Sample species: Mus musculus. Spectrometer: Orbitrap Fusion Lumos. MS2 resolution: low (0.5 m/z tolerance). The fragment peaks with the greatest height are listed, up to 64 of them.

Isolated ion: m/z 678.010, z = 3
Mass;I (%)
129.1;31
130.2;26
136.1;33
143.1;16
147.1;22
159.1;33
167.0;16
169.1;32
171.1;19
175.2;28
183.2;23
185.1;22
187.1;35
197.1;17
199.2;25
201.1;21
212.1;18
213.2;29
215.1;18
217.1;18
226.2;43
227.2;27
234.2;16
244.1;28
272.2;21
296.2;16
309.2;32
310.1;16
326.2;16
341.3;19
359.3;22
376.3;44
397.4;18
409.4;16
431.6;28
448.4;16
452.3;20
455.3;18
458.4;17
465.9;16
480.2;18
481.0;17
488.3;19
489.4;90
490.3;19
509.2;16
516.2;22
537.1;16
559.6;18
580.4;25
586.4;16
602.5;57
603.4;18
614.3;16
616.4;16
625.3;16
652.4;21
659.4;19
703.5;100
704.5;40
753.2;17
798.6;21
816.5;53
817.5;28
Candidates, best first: unidentified
Measured neutral mass: 2031.008 Da